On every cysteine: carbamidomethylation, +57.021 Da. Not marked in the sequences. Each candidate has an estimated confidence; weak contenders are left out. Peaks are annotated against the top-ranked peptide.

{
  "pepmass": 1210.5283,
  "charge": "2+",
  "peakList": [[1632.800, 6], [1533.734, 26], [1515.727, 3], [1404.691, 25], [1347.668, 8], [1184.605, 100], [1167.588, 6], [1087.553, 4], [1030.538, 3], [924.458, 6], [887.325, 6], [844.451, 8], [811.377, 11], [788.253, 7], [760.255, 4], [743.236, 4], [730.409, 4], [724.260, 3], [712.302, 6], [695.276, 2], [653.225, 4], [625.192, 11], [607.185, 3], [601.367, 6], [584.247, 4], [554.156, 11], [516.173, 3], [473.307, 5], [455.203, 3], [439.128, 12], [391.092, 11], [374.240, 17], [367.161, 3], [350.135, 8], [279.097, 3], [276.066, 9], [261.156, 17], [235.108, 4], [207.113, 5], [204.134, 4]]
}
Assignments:
204.134 y2
261.156 y3
374.240 y4
473.307 y5
601.367 y6
730.409 y7
844.451 y8
1030.538 y9
1087.553 y10
1184.605 y11
1347.668 y12
1404.691 y13
1533.734 y14
1632.800 y15
235.108 b2
350.135 b3
625.192 b5
788.253 b6
887.325 b7
1167.588 y11-NH3
1515.727 y14-H2O
607.185 b5-H2O
207.113 a2
276.066 internal DC
279.097 internal YD
391.092 internal DCD
439.128 internal YDC
455.203 internal PGWN
554.156 internal YDCD
584.247 internal PGWNE
712.302 internal PGWNEQ
Likeliest peptide: AYDCDYVEGYPGWNEQVLGGK
Probability: 99%
Close rivals: none
Modifications: only the fixed ones; Chemical formula: C108H150N26O36S; Calculated monoisotopic mass: 2419.0427 Da; Mass error: -0.3 ppm; Cleavages seen: 17 of 20

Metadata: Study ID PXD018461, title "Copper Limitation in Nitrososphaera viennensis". This one is from Nitrososphaera viennensis EN76. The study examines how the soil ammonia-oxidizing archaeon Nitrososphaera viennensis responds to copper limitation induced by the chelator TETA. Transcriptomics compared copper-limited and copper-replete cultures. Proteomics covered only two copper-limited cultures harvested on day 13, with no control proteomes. Recorded for this sample: strain: EN76; material: cells; treatment: copper limitation (TETA chelator); time: 13 days; extract: TRIzol protein extract. Digest: trypsin. Mass spectrometer: Q Exactive Plus. Processing: isotope clusters collapsed and converted to charge 1; other peaks left as measured.